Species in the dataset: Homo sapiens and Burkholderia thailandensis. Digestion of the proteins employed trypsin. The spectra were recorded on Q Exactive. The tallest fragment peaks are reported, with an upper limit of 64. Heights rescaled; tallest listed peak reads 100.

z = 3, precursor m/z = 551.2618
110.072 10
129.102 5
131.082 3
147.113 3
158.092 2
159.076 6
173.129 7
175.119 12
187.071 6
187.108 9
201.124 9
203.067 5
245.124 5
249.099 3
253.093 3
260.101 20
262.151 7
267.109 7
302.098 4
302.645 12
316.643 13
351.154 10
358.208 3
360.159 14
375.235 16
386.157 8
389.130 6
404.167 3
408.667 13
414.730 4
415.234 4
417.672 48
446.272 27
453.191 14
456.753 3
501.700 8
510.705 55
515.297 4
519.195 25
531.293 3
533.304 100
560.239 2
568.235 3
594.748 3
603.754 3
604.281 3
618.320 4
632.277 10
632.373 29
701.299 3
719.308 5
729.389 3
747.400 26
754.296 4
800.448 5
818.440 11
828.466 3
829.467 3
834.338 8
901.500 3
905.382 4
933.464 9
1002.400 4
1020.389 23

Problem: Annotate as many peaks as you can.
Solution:
m/z 175.119: y1
m/z 262.151: y2
m/z 375.235: y3
m/z 446.272: y4
m/z 533.304: y5
m/z 632.373: y6
m/z 747.400: y7
m/z 818.440: y8
m/z 933.464: y9
m/z 267.109: b2
m/z 404.167: b3
m/z 519.195: b4
m/z 260.101: b4^2
m/z 632.277: b5
m/z 316.643: b5^2
m/z 719.308: b6
m/z 360.159: b6^2
m/z 834.338: b7
m/z 417.672: b7^2
m/z 905.382: b8
m/z 453.191: b8^2
m/z 510.705: b9^2
m/z 560.239: b10^2
m/z 603.754: b11^2
m/z 158.092: y1-NH3
m/z 245.124: y2-NH3
m/z 358.208: y3-NH3
m/z 515.297: y5-H2O
m/z 729.389: y7-H2O
m/z 249.099: b2-H2O
m/z 386.157: b3-H2O
m/z 701.299: b6-H2O
m/z 351.154: b6-H2O^2
m/z 408.667: b7-H2O^2
m/z 1002.400: b9-H2O
m/z 501.700: b9-H2O^2
m/z 594.748: b11-H2O^2
m/z 604.281: a5
m/z 131.082: SA-CO internal
m/z 159.076: SA internal
m/z 173.129: LS-CO internal
m/z 187.071: DA internal
m/z 187.108: VS internal
m/z 201.124: LS internal
m/z 203.067: SD internal
m/z 253.093: HD internal
m/z 302.098: DAD internal
m/z 389.130: SDAD internal
m/z 110.072: imm(H)

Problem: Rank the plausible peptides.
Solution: HEHDLSDADVSALSR
Confidence: high
Competing matches: none

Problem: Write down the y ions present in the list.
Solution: y1, y2, y3, y4, y5, y6, y7, y8 and y9.

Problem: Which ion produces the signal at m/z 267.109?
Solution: Peak at m/z 267.109, assigned b2: the first 2 residues (HE), charge 1+.

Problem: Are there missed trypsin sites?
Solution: Missed sites: 0.

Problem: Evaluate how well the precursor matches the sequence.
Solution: The computed m/z is 551.2605; the error is therefore +2.3 ppm.